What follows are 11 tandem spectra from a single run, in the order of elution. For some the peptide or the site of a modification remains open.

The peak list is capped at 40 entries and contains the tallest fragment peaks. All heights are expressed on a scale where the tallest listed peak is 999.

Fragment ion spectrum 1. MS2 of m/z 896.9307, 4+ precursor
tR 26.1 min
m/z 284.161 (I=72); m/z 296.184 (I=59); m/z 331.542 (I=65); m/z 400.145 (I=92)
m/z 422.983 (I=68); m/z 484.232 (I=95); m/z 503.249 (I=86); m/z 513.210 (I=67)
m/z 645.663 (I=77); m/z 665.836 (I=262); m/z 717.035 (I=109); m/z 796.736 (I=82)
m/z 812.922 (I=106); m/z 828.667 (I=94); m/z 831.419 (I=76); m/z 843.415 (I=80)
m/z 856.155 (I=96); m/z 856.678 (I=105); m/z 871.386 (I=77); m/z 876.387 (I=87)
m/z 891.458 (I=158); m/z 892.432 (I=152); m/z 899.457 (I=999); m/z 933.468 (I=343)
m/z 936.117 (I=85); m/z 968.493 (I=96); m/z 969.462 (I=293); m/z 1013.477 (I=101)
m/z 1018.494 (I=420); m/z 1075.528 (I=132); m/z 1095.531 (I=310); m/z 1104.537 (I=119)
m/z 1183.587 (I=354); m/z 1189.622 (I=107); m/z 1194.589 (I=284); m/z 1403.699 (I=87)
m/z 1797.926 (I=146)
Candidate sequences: {"GSESGIFTNTKESSSHHPGIAEFPSRGKSSSYSK selected as M+1": 0.55}
Peak assignments: 484.232 [y(4)], 843.415 [y(8)], 1183.587 [y(11)], 665.836 [y(12) 2+], 1797.926 [y(17)], 899.457 [y(17) 2+], 645.663 [y(18) 3+], 969.462 [y(27) 3+], 1018.494 [y(28) 3+], 400.145 [b(5)-H2O], 876.387 [b(9)-NH3], 1104.537 [b(11)-H2O], 892.432 [parent-NH3 4+]

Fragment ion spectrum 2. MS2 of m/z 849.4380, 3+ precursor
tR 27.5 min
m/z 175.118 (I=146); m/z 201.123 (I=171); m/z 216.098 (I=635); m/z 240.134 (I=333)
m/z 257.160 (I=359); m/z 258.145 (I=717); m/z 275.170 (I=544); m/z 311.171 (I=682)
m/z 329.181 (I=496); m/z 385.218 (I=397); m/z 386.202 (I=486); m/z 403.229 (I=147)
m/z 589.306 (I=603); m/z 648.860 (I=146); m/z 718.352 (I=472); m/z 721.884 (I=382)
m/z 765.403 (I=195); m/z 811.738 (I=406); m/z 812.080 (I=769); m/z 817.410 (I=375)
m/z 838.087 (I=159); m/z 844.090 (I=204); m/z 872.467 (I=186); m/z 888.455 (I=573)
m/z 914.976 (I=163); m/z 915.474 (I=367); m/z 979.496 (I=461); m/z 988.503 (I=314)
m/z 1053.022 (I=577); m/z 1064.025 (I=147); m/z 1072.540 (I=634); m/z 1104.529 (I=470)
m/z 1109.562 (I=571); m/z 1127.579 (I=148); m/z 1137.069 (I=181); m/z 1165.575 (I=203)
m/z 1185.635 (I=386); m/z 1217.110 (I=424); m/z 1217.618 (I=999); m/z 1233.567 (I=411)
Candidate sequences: {"ISQLEMARQKKESEAVEWQQK": 0.99}
Molecular formula: C109H180N32O36S
Error: -1.5 ppm
Intensity explained: 83%
Order not fixed by the main ion series: M6-K10, Q20-K21
Peak assignments: 275.170 [y(2)], 403.229 [y(3)], 589.306 [y(4)], 718.352 [y(5)], 817.410 [y(6)], 888.455 [y(7)], 1104.529 [y(9)], 1233.567 [y(10)], 988.503 [y(16) 2+], 1053.022 [y(17) 2+], 1109.562 [y(18) 2+], 1217.110 [y(20) 2+], 811.738 [y(20) 3+], 201.123 [b(2)], 329.181 [b(3)], 1185.635 [b(10)], 721.884 [b(12) 2+], 765.403 [b(13) 2+], 914.976 [b(16) 2+], 979.496 [b(17) 2+], 1072.540 [b(18) 2+], 257.160 [y(2)-H2O], 258.145 [y(2)-NH3], 385.218 [y(3)-H2O], 386.202 [y(3)-NH3], 311.171 [b(3)-H2O], 648.860 [b(11)-NH3 2+], 1064.025 [b(18)-NH3 2+], 216.098 [internal SQ], 1217.618 [y(20) 2+ isotope]

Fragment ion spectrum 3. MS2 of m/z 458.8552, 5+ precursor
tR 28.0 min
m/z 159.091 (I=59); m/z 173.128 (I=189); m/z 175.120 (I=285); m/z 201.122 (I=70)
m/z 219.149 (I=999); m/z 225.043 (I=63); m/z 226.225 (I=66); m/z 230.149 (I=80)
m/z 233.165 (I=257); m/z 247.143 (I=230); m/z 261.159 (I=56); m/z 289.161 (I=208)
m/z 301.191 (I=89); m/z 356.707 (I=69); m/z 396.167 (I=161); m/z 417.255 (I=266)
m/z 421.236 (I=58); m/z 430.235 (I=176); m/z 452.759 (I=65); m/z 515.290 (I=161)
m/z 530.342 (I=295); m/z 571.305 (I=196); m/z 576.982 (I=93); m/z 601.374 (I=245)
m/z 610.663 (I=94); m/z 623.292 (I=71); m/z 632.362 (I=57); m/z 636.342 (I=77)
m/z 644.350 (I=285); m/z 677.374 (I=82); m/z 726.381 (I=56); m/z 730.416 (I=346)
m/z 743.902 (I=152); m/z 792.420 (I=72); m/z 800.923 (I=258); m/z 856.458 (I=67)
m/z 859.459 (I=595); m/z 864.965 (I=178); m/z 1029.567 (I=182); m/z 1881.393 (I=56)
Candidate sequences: {"IFVTTKNSKNQGIEEALKNR": 0.99}
Molecular formula: C99H168N30O32
Error: -2.0 ppm
Intensity explained: 89%
Order not fixed by the main ion series: S8-K9, N10-Q11, G12-I13
Peak assignments: 175.120 [y(1)], 289.161 [y(2)], 417.255 [y(3)], 530.342 [y(4)], 601.374 [y(5)], 301.191 [y(5) 2+], 730.416 [y(6)], 859.459 [y(7)], 430.235 [y(7) 2+], 1029.567 [y(9)], 515.290 [y(9) 2+], 636.342 [y(11) 2+], 743.902 [y(13) 2+], 800.923 [y(14) 2+], 864.965 [y(15) 2+], 576.982 [y(15) 3+], 610.663 [y(16) 3+], 644.350 [y(17) 3+], 677.374 [y(18) 3+], 726.381 [y(19) 3+], 261.159 [b(2)], 421.236 [b(11) 3+], 356.707 [y(6)-H2O 2+], 792.420 [y(14)-NH3 2+], 856.458 [y(15)-NH3 2+], 233.165 [a(2)], 173.128 [internal VT-CO], 201.122 [internal VT], 219.149 [internal FV-CO], 230.149 [internal TK], 247.143 [internal FV]

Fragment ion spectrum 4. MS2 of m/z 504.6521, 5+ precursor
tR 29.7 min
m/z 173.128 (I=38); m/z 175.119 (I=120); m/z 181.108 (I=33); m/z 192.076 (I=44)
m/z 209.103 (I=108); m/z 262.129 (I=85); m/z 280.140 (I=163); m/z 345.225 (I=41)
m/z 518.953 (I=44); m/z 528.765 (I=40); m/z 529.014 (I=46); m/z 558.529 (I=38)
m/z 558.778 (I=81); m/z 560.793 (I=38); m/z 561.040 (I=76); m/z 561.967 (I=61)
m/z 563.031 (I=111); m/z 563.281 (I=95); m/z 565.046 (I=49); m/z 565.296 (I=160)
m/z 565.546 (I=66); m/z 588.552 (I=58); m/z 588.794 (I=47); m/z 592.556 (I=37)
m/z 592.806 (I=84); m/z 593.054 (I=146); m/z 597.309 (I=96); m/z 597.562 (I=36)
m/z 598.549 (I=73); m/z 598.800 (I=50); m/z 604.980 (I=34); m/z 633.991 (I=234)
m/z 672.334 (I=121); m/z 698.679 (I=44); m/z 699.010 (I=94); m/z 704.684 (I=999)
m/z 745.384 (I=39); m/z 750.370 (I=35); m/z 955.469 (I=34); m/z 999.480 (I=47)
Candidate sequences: {"GAAAHPDSEEQQQRLREAAEGLR": 0.90}
Molecular formula: C102H167N37O38
Error: -1.3 ppm
Intensity explained: 54%
Order not fixed by the main ion series: G1-A4, Q11-R16, E17-E20, G21-L22
Peak assignments: 175.119 [y(1)], 345.225 [y(3)], 745.384 [y(7)], 518.953 [y(13) 3+], 561.967 [y(14) 3+], 604.980 [y(15) 3+], 633.991 [y(16) 3+], 672.334 [y(17) 3+], 704.684 [y(18) 3+], 750.370 [y(19) 3+], 999.480 [y(17)-NH3 2+], 181.108 [internal AH-CO], 209.103 [internal AH], 280.140 [internal AAH]

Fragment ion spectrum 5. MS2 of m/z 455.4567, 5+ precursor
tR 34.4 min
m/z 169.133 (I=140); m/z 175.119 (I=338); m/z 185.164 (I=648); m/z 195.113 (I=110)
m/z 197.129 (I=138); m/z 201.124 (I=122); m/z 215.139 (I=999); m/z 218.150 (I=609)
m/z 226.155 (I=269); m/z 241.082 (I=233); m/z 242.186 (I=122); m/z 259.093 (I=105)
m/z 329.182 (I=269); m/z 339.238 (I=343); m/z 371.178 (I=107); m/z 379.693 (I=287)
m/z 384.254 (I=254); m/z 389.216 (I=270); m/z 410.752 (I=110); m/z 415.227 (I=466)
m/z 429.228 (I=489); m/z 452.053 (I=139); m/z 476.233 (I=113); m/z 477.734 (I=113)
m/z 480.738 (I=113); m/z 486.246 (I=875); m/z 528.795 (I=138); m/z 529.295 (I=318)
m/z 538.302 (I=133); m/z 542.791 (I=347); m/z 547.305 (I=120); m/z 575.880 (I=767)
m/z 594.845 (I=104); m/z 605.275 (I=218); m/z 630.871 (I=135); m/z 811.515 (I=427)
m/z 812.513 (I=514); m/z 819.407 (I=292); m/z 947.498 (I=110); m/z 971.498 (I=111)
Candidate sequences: {"SKREQEVNILKKTLEEEAK selected as M+1": 0.90}
Molecular formula: C97H170N28O34
Intensity explained: 54%
Order not fixed by the main ion series: S1-E6, T13-L14, A18-K19
Peak assignments: 218.150 [y(2)], 476.233 [y(4)], 605.275 [y(5)], 819.407 [y(7)], 947.498 [y(8)], 538.302 [y(9) 2+], 594.845 [y(10) 2+], 379.693 [b(6) 2+], 429.228 [b(7) 2+], 971.498 [b(8)], 486.246 [b(8) 2+], 542.791 [b(9) 2+], 201.124 [y(2)-NH3], 329.182 [y(3)-H2O], 529.295 [y(9)-H2O 2+], 371.178 [b(6)-NH3 2+], 477.734 [b(8)-NH3 2+], 197.129 [internal TL-H2O], 215.139 [internal TL], 241.082 [internal EE-H2O], 242.186 [internal LK], 259.093 [internal EE]

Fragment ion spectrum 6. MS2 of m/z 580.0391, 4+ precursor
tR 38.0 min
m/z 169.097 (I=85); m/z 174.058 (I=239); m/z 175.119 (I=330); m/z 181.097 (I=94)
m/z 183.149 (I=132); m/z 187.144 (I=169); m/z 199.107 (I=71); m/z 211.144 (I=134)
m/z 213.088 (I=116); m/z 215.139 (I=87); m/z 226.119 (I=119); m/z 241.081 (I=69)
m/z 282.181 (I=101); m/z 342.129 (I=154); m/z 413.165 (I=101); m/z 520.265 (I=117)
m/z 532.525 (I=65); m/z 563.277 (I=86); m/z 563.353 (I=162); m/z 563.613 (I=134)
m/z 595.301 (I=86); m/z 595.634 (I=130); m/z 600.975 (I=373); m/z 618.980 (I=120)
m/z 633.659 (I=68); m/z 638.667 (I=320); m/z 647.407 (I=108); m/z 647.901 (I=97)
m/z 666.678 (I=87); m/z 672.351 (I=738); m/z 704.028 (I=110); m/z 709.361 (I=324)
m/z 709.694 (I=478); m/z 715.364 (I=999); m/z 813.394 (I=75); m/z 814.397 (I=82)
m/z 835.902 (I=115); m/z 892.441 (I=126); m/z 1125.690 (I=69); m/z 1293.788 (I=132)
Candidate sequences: {"[Acetyl]-METILEQQRRYHEEKER": 0.98}
Molecular formula: C97H157N31O33S
Error: -0.3 ppm
Intensity explained: 54%
Order not fixed by the main ion series: Q7-H12, E13-E16
Peak assignments: 175.119 [y(1)], 520.265 [y(11) 3+], 563.277 [y(12) 3+], 600.975 [y(13) 3+], 638.667 [y(14) 3+], 672.351 [y(15) 3+], 715.364 [y(16) 3+], 174.058 [b(1)], 814.397 [b(12) 2+], 835.902 [y(12)-NH3 2+], 892.441 [y(13)-NH3 2+], 187.144 [internal TI-CO], 215.139 [internal TI], 563.613 [y(12) 3+ isotope]

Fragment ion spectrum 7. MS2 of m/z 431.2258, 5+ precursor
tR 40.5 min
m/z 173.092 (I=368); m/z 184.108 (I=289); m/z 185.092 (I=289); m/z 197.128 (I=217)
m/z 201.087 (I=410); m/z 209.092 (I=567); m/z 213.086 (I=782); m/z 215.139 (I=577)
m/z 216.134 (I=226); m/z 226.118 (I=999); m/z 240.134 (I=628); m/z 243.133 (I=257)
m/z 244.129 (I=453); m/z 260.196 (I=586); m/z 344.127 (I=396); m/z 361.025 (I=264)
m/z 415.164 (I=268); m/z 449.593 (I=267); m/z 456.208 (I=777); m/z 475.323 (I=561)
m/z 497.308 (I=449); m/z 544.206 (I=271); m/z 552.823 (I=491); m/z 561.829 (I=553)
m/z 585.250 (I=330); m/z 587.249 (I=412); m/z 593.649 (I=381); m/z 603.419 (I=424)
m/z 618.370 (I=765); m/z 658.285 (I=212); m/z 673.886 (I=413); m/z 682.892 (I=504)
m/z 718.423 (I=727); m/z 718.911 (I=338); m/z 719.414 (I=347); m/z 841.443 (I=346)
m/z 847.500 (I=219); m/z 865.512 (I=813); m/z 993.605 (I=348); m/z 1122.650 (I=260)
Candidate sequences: {"[Carbamyl]-SDKPDMAEIEKFDKSKLK": 0.99}
Molecular formula: C93H154N24O32S
Error: +2.1 ppm
Intensity explained: 69%
Order not fixed by the main ion series: S1-K3, D5-A7, F12-D13, S15-K16, L17-K18
Peak assignments: 260.196 [y(2)], 475.323 [y(4)], 603.419 [y(5)], 865.512 [y(7)], 993.605 [y(8)], 497.308 [y(8) 2+], 1122.650 [y(9)], 561.829 [y(9) 2+], 618.370 [y(10) 2+], 682.892 [y(11) 2+], 841.443 [y(14) 2+], 593.649 [y(15) 3+], 847.500 [y(7)-H2O], 552.823 [y(9)-H2O 2+], 673.886 [y(11)-H2O 2+], 173.092 [internal AE-CO], 185.092 [internal PD-CO], 201.087 [internal AE], 213.086 [internal PD], 215.139 [internal EI-CO], 216.134 [internal KS], 243.133 [internal EI], 244.129 [internal DK], 344.127 [internal PDM], 415.164 [internal PDMA], 456.208 [internal DKPD], 544.206 [internal PDMAE]

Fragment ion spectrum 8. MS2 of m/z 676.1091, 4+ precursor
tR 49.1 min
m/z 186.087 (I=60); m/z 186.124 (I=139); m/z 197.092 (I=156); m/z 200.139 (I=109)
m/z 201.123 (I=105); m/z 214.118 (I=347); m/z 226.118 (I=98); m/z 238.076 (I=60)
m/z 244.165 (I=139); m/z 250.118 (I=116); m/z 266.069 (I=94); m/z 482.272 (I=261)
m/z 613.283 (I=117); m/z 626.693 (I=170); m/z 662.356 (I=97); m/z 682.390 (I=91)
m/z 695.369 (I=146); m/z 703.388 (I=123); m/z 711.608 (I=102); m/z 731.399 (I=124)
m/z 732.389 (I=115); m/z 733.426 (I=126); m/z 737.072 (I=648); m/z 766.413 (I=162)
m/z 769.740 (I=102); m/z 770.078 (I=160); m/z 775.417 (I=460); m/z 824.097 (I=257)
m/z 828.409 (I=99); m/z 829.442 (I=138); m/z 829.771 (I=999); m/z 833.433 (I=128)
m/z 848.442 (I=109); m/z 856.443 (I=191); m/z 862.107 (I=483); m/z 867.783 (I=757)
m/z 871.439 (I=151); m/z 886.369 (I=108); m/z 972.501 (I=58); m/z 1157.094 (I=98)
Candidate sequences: {"VNYDTTESKLRREFEVYGPIKR selected as M+1": 0.90}
Molecular formula: C120H190N34O37
Intensity explained: 52%
Order not fixed by the main ion series: T6-E7, S8-R12, E13-V16, Y17-R22
Peak assignments: 733.426 [y(6)], 626.693 [y(15) 3+], 703.388 [y(17) 3+], 737.072 [y(18) 3+], 775.417 [y(19) 3+], 829.771 [y(20) 3+], 867.783 [y(21) 3+], 214.118 [b(2)], 732.389 [b(12) 2+], 200.139 [y(3)-NH3 2+], 197.092 [b(2)-NH3], 186.124 [a(2)]

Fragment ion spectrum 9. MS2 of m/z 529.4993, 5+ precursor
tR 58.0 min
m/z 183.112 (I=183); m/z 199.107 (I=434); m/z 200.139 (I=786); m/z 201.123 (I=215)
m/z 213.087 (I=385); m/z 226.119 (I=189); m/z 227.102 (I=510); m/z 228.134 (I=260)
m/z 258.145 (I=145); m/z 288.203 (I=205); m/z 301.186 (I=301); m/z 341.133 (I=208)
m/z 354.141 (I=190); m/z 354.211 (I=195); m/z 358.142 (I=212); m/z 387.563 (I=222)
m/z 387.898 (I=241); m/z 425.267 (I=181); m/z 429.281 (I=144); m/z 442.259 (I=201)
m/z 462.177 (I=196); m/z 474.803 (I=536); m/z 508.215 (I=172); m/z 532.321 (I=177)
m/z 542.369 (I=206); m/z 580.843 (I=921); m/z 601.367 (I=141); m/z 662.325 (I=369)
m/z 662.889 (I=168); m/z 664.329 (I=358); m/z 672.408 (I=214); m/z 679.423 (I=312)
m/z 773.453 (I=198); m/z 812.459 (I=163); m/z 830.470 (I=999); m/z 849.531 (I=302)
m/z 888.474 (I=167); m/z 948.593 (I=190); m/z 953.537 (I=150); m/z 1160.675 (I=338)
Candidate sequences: {"MPEMSIKPQKISIPDVGLHLKGPK": 0.90}
Molecular formula: C119H203N31O32S2
Error: -1.9 ppm
Intensity explained: 38%
Order not fixed by the main ion series: M1-E3, M4-I13, G17-L18, G22-K24
Peak assignments: 301.186 [y(3)], 429.281 [y(4)], 542.369 [y(5)], 679.423 [y(6)], 849.531 [y(8)], 425.267 [y(8) 2+], 948.593 [y(9)], 474.803 [y(9) 2+], 532.321 [y(10) 2+], 1160.675 [y(11)], 580.843 [y(11) 2+], 387.563 [y(11) 3+], 358.142 [b(3)], 354.211 [internal KPQ], 387.898 [y(11) 3+ isotope]

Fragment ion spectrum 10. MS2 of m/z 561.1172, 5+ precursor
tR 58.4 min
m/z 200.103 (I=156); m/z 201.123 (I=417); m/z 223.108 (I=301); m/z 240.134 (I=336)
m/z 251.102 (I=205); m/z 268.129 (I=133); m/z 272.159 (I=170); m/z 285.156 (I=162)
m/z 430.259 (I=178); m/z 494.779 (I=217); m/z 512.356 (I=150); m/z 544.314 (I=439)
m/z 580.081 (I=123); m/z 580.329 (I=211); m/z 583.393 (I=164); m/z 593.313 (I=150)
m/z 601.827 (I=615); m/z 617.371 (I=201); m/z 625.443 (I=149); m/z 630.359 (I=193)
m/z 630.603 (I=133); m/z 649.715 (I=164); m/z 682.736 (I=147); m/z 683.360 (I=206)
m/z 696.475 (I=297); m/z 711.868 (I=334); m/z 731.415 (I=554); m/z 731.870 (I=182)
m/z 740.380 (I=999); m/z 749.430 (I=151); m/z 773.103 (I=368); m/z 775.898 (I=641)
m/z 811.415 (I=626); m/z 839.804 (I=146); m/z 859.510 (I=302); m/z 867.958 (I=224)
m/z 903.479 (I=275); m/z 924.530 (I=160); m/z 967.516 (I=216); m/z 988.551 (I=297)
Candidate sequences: {"NGLSLAALKKALAAGGYDVEKNNSRIK": 0.99}
Molecular formula: C122H209N37O38
Error: -2.2 ppm
Intensity explained: 75%
Order not fixed by the main ion series: N1-L3, S4-L5, A7-K9, N23-K27
Peak assignments: 617.371 [y(5)], 731.415 [y(6)], 859.510 [y(7)], 430.259 [y(7) 2+], 988.551 [y(8)], 494.779 [y(8) 2+], 544.314 [y(9) 2+], 601.827 [y(10) 2+], 683.360 [y(11) 2+], 711.868 [y(12) 2+], 740.380 [y(13) 2+], 775.898 [y(14) 2+], 811.415 [y(15) 2+], 867.958 [y(16) 2+], 903.479 [y(17) 2+], 967.516 [y(18) 2+], 749.430 [y(21) 3+], 773.103 [y(22) 3+], 839.804 [y(24) 3+], 285.156 [b(3)], 593.313 [y(10)-NH3 2+], 731.870 [y(13)-NH3 2+], 268.129 [b(3)-NH3], 200.103 [internal AAG], 201.123 [internal LS], 272.159 [internal SLA]

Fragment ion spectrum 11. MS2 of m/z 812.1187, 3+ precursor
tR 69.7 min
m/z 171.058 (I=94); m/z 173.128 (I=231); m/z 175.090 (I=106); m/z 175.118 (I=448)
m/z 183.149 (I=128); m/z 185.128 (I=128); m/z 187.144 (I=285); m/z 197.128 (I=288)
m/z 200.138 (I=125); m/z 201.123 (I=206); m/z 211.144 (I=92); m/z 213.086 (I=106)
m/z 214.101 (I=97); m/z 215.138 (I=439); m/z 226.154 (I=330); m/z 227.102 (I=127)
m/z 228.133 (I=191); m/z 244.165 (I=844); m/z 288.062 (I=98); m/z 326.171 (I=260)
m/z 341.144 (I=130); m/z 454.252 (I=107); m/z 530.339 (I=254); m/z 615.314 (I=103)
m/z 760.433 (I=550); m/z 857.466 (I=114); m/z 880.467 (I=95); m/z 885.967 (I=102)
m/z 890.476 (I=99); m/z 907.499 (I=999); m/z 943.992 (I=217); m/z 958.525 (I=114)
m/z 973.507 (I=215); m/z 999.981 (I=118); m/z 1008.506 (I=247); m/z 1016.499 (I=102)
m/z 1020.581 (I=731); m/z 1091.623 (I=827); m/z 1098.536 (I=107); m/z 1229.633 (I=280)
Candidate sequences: {"LTELTKSINDNIAIFTEVQKR selected as M+1": 0.90}
Molecular formula: C107H181N29O35
Intensity explained: 67%
Order not fixed by the main ion series: L1-T2, E3-N11, T16-E17, V18-K20
Peak assignments: 175.118 [y(1)], 530.339 [y(4)], 760.433 [y(6)], 907.499 [y(7)], 454.252 [y(7) 2+], 1020.581 [y(8)], 1091.623 [y(9)], 215.138 [b(2)], 1229.633 [b(11)], 615.314 [b(11) 2+], 890.476 [y(7)-NH3], 197.128 [b(2)-H2O], 326.171 [b(3)-H2O], 943.992 [b(17)-NH3 2+], 187.144 [a(2)], 173.128 [internal SI-CO], 185.128 [internal IA], 200.138 [internal IN-CO], 201.123 [internal SI], 228.133 [internal IN]

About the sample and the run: Biological source: Homo sapiens. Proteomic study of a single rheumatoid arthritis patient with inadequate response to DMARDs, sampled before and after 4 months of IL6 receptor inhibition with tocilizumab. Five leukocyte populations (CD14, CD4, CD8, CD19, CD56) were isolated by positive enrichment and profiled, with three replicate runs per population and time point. Recorded for this sample: clinical group: rheumatoid arthritis; material: CD14+ monocytes; method: LC-MS/MS Q Exactive. The proteins had been digested by trypsin. Fragmentation was done with HCD.